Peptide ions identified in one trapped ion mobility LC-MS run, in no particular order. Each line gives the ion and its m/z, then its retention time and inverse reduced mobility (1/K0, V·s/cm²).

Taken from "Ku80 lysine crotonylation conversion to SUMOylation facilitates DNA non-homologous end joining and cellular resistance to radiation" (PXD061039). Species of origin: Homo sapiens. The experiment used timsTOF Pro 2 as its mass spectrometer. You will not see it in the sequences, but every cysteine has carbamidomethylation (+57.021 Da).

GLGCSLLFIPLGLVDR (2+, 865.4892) RT 86.7 min; 1/K0 = 1.099
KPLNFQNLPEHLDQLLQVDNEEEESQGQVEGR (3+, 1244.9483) RT 67.7 min; 1/K0 = 1.143
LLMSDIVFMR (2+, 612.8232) RT 69.5 min; 1/K0 = 0.929
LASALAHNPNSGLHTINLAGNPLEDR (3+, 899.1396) RT 43.2 min; 1/K0 = 1.055
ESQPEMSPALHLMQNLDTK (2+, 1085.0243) RT 52.2 min; 1/K0 = 1.235
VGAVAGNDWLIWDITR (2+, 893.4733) RT 78.8 min; 1/K0 = 1.110
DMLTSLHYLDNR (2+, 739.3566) RT 47.8 min; 1/K0 = 1.048
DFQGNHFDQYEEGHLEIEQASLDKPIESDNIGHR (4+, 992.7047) RT 45.1 min; 1/K0 = 1.150
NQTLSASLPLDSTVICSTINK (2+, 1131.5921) RT 63.7 min; 1/K0 = 1.268
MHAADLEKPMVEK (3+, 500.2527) RT 12.0 min; 1/K0 = 0.877
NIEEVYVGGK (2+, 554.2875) RT 19.1 min; 1/K0 = 0.864
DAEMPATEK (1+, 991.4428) RT 6.6 min; 1/K0 = 1.123
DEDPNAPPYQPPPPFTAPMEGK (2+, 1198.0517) RT 54.4 min; 1/K0 = 1.234
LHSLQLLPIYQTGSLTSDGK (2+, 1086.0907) RT 57.7 min; 1/K0 = 1.258
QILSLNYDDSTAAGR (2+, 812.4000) RT 37.4 min; 1/K0 = 1.070
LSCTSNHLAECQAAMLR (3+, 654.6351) RT 22.2 min; 1/K0 = 0.854
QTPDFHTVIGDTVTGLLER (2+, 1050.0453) RT 76.3 min; 1/K0 = 1.235
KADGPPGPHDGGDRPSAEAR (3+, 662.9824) RT 4.1 min; 1/K0 = 0.878
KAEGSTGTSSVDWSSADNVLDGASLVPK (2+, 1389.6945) RT 58.7 min; 1/K0 = 1.346